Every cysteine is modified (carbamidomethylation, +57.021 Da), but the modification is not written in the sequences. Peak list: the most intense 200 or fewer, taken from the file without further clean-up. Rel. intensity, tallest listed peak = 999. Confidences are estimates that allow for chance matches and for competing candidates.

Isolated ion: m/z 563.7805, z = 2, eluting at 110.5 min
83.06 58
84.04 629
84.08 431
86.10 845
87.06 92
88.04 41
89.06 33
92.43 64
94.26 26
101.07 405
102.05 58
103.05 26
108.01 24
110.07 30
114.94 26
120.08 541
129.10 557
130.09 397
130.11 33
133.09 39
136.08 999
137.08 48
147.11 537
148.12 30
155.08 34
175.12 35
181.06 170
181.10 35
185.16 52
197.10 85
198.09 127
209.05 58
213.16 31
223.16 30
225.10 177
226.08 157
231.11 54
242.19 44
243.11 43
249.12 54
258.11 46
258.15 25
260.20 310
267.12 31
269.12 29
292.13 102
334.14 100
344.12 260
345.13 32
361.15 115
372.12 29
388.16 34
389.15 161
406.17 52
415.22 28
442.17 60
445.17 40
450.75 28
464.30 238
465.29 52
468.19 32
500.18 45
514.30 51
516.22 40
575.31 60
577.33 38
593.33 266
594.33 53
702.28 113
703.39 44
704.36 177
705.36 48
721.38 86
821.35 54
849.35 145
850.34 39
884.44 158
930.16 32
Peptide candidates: {"QNYQEGFLK": "99%"}
Molecular formula: C51H75N13O16
Calculated mass: 1125.5455 Da
Precursor error: +0.9 ppm
Share of listed intensity explained: 77%
Bonds covered: 5 of 8
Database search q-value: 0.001
Fragment assignments:
| m/z | ion |
|---|---|
| 84.04 | immonium E-H2O |
| 84.08 | immonium K-NH3 |
| 86.10 | immonium L/I |
| 87.06 | immonium N |
| 101.07 | a1 |
| 102.05 | immonium E |
| 120.08 | immonium F |
| 129.10 | y1-H2O |
| 130.09 | y1-NH3 |
| 130.11 | y1-H2O isotope |
| 136.08 | immonium Y |
| 137.08 | immonium Y isotope |
| 147.11 | y1 |
| 148.12 | y1 isotope |
| 225.10 | b2-H2O |
| 226.08 | b2-NH3 |
| 242.19 | y2-H2O |
| 243.11 | b2 |
| 258.11 | internal-QE |
| 260.20 | y2 |
| 292.13 | internal-YQ |
| 334.14 | internal-EGF |
| 388.16 | b3-H2O |
| 389.15 | b3-NH3 |
| 406.17 | b3 |
| 516.22 | b4-H2O |
| 575.31 | y5-H2O |
| 593.33 | y5 |
| 702.28 | b6-H2O |
| 703.39 | y6-H2O |
| 704.36 | y6-NH3 |
| 705.36 | y6-NH3 isotope |
| 721.38 | y6 |
| 849.35 | b7-H2O |
| 850.34 | b7-H2O isotope |
| 884.44 | y7 |

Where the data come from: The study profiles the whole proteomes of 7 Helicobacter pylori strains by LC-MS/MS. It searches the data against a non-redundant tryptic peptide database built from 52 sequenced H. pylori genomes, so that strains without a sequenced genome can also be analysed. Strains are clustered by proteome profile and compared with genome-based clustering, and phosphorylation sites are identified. Sample conditions: organism: Helicobacter pylori. Enzyme: trypsin.